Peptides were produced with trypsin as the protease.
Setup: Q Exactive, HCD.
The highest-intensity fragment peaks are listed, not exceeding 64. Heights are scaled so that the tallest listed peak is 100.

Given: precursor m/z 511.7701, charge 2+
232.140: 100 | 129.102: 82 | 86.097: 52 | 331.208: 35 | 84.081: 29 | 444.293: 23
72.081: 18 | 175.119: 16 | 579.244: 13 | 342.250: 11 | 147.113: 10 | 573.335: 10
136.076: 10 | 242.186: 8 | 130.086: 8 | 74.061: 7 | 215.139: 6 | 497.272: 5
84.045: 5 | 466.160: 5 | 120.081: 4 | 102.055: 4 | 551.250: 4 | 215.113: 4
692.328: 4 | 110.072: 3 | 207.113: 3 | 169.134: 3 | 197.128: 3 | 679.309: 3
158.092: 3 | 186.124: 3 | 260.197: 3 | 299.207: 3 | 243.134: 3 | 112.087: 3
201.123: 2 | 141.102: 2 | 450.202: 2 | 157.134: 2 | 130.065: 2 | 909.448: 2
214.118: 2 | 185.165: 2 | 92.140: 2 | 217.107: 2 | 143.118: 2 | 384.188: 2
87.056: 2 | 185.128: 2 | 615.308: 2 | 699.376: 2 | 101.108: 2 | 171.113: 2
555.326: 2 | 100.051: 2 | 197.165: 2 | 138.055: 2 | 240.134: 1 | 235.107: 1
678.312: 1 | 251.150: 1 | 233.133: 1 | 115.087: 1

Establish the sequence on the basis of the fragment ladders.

Precursor m/z 511.7701 at 2+ works out to 1021.526 Da neutral mass.

y series, reading in from the C-terminus, initial value water plus a proton (19.018):
y1 175.119: +156.101 = R
y2 232.140: +57.021 = G
y3 331.208: +99.068 = V
y4 444.293: +113.085 = L/I
y5 573.335: +129.042 = E
y? 909.448: +336.113 = an unread stretch
The gap from the last y ion to the whole peptide (MH+) is 113.08, which corresponds to L/I

Start at 1.007 (a proton) and follow the b series from the N-terminus:
b2 242.186: +241.179 = maybe K + L/I; order not shown
b3 299.207: +57.021 = G
b4 450.202: +150.995 = C(+47.98)
b5 579.244: +129.042 = E
b6 692.328: +113.084 = L/I
Difference between MH+ less water and the last b ion: 312.19 = perhaps R + R

Between the cleavages of b 242.186 and y 909.448, by the precursor mass: 128.09 = K

Match = IKGC[Trioxidation]ELVGR, mass (calc.) = 1021.523 Da. Telling L from I takes more than these masses.

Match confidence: very likely, 90%
Labelled peaks:
| m/z | ion |
|---|---|
| 175.119 | y1 |
| 232.140 | y2 |
| 331.208 | y3 |
| 444.293 | y4 |
| 573.335 | y5 |
| 909.448 | y8 |
| 242.186 | b2 |
| 299.207 | b3 |
| 450.202 | b4 |
| 579.244 | b5 |
| 692.328 | b6 |
| 158.092 | y1-NH3 |
| 215.113 | y2-NH3 |
| 555.326 | y5-H2O |
| 551.250 | a5 |
| 186.124 | int. KG |
| 215.139 | int. EL-CO |
| 243.134 | int. EL |
| 466.160 | int. KGC[Trioxidation]E |
| 72.081 | V immonium |
| 84.045 | E-H2O immonium |
| 84.081 | K-NH3 immonium |
| 86.097 | L/I immonium |
| 101.108 | K immonium |
| 102.055 | E immonium |
| 112.087 | R-NH3 immonium |